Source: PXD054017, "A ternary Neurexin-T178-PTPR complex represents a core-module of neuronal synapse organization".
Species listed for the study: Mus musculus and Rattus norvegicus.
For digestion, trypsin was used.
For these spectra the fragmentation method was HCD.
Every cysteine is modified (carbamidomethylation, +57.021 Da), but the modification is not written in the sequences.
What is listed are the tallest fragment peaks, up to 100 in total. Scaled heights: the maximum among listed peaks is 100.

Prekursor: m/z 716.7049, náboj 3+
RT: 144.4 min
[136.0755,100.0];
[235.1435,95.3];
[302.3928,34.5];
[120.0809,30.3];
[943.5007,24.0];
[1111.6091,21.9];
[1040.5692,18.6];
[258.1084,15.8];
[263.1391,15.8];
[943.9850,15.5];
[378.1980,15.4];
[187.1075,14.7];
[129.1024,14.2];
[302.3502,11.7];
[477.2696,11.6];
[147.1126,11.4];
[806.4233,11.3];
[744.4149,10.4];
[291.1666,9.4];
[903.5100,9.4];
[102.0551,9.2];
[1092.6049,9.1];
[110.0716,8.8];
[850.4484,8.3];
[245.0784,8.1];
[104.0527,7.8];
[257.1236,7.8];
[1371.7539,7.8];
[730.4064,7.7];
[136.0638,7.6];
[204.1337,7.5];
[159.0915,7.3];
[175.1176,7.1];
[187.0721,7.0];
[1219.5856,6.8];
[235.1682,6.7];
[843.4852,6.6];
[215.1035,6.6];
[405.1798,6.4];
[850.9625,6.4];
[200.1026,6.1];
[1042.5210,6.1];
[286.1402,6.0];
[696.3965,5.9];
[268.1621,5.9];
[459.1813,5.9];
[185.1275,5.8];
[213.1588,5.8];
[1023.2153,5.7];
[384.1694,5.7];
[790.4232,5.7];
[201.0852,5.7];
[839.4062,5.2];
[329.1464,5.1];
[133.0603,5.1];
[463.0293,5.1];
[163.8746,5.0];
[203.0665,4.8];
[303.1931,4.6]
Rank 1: YVDAAQEFIAHLEAIVSSGK
Reliability: near certain, 99%
Modifications: none | Monoisotopic mass: 2147.0899 Da | Intensity explained: 71% | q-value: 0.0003 | Protein's organism: Mus musculus
Peaks accounted for: 102.06 is imm. E; 110.07 is imm. H; 120.08 is imm. F; 129.10 is y1-H2O; 136.08 is imm. Y; 147.11 is y1; 185.13 is internal IA; 187.07 is internal DA; 187.11 is y2-NH3; 200.10 is internal AQ; 201.09 is internal EA; 204.13 is y2; 213.16 is internal IV; 215.10 is internal VD; 235.14 is a2; 258.11 is internal QE; 263.14 is b2; 286.14 is internal VDA; 291.17 is y3; 329.15 is internal AQE; 378.20 is y4; 405.18 is internal QEF; 477.27 is y5; 790.42 is y8; 806.42 is y15-NH3++; 850.45 is y16++; 850.96 is y16++ isotope; 903.51 is y9; 943.50 is y18++; 1040.57 is y10; 1111.61 is y11; 1371.75 is y13
Probably co-isolated: AGQVVQIPVAEIVVGDIAQIK, 3+, precursor 716.42. Ions: 257.12 is b3; 696.40 is b7; 744.41 is y7; 843.49 is y8; 1092.60 is b11